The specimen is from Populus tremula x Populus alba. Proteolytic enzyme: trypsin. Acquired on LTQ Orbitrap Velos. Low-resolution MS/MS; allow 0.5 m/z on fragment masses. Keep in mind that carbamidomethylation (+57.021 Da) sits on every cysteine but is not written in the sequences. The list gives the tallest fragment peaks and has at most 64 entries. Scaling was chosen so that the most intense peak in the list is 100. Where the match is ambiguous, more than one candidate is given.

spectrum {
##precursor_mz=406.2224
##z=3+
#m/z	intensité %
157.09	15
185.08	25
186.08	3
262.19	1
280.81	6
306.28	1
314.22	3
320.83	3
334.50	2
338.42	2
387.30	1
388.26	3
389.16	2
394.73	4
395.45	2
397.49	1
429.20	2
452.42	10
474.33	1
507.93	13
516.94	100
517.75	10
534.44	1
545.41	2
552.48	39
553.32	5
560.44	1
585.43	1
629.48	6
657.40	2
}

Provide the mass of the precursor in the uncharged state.
Evaluating 3 × (m/z − 1.00728) gives 1215.645 Da.

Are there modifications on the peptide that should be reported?
Negative.

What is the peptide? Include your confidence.
#1 LAEDIDSAVKR (secure)

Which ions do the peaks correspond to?
y9²⁺ 516.94 | y10²⁺ 552.48 | b2 185.08 | a2 or y1-H2O 157.09 | y9-H2O²⁺ 507.93 | y8²⁺ 452.42 | y5²⁺ 280.81 | y7²⁺ 394.73 | b3 314.22 | b4 429.20 | y5 560.44

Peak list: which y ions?
y5, y7, y8, y9 and y10.